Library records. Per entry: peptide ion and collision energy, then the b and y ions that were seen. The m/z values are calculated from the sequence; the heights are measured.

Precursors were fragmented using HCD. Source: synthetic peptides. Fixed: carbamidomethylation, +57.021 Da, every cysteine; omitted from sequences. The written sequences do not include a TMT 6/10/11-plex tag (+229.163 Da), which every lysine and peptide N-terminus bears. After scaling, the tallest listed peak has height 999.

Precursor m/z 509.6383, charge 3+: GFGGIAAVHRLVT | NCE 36
110.071 80 immonium H
120.066 70 y1
219.134 20 y2
287.192 20 b1
313.193 240 y5 2+
362.727 90 y6 2+
398.245 50 y7 2+
433.764 60 y8 2+
434.260 70 b2
488.319 120 y4
491.282 100 b3
520.298 70 b9 2+
548.303 999 b4
598.349 120 b10 2+
625.378 410 y5
654.891 50 b11 2+
661.387 470 b5
704.425 30 b12 2+
724.446 180 y6
732.424 220 b6
795.484 190 y7
803.461 140 b7
866.521 130 y8
902.530 30 b8

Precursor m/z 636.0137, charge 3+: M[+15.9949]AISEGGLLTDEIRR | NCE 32
175.119 416 y1
222.656 250 y3 2+
287.177 999 y4 2+
395.214 83 y6 2+
451.756 166 y7 2+
561.327 166 b3
565.320 500 y10 2+
573.347 83 y4
673.357 83 y12 2+
688.374 83 y5
729.899 83 y13 2+
765.418 333 y14 2+
789.421 166 y6
866.461 166 b14 2+
891.444 250 b7
1004.528 166 b8

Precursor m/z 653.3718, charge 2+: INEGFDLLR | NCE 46
175.119 999 y1
288.203 110 y2
343.254 290 b1
401.287 619 y3
457.297 240 b2
516.314 50 y4
586.340 190 b3
643.361 350 b4
663.382 10 y5
720.404 150 y6
790.430 90 b5
849.446 30 y7
905.457 529 b6
963.489 70 y8

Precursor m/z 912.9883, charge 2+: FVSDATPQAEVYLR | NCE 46
175.119 869 y1
288.203 130 y2
377.239 999 b1
451.266 160 y3
476.307 300 b2
550.335 230 y4
563.339 140 b3
678.366 989 b4
679.377 190 y5
749.403 400 b5
750.414 130 y6
850.451 370 b6
878.473 10 y7
975.526 100 y8
1075.562 20 b8
1076.573 10 y9
1147.611 110 y10
1349.670 10 y12

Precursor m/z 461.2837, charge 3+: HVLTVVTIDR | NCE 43
175.119 390 y1
184.118 70 b1 2+
233.652 30 b2 2+
290.146 60 y2
290.194 10 b3 2+
367.229 999 b1
403.230 60 y3
466.298 480 b2
504.278 180 y4
579.382 120 b3
603.346 140 y5
680.429 40 b4
702.414 50 y6
803.462 40 y7